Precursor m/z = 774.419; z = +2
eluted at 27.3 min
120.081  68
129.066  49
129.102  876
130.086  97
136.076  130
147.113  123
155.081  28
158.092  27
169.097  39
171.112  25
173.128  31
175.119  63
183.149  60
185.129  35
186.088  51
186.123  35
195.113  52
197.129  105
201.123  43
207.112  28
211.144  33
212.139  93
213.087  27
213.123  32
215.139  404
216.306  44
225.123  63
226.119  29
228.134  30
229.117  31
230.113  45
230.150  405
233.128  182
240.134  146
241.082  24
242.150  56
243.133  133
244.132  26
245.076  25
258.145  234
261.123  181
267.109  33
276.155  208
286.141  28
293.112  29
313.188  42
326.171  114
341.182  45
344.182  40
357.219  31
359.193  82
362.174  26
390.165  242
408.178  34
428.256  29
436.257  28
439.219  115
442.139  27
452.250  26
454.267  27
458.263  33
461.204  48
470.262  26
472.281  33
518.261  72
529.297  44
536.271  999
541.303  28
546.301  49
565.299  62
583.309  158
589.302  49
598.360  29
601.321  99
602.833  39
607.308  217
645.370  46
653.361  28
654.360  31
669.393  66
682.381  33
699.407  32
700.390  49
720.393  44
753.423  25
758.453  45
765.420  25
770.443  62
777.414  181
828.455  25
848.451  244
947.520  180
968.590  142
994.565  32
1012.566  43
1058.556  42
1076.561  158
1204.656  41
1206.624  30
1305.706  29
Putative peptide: EITKEVAGLAPYEK (very strong)
Calculated mass: 1546.8243 Da | Intensity explained: 78% | Bonds covered: 12 of 13 | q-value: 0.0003
Matched peaks:
147.113  y1 +K
276.155  y2 +E
439.219  y3 +Y
536.271  y4 +P
607.308  y5 +A
720.393  y6 +L
777.414  y7 +G
848.451  y8 +A
947.520  y9 +V
1076.561  y10 +E
1204.656  y11 +K
602.833  y11++
1305.706  y12 +T
653.361  y12++
243.133  b2 +EI
344.182  b3 +T
472.281  b4 +K
601.321  b5 +E
700.390  b6 +V
1012.566  b10
129.102  y1-H2O
130.086  y1-NH3
258.145  y2-H2O
518.261  y4-H2O
589.302  y5-H2O
1058.556  y10-H2O
225.123  b2-H2O
326.171  b3-H2O
454.267  b4-H2O
583.309  b5-H2O
682.381  b6-H2O
994.565  b10-H2O
215.139  a2
765.420  precursor-H2O++
129.066  internal AG
169.097  internal AP
171.112  internal VA
185.129  internal LA
201.123  internal EV-CO
212.139  internal TK-H2O
228.134  internal VAG
229.117  internal EV
230.150  internal TK
233.128  internal PY-CO
242.150  internal AGL
261.123  internal PY
293.112  internal YE
313.188  internal AGLA
341.182  internal TKE-H2O
359.193  internal TKE
390.165  internal PYE
458.263  internal TKEV
461.204  internal APYE
136.076  imm. Y

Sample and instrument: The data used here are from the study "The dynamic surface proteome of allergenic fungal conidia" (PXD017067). Live conidia washed in ammonium bicarbonate, shaved with trypsin for 5 min, filtered and dried; secreted proteins purified by C4 SPE and digested. Nano-RSLC C18 reversed-phase, Q Exactive Plus/HF, positive mode, Top10 DDA with HCD. Sample conditions: organism: Alternaria alternata; material: resting conidia. Digestion: trypsin.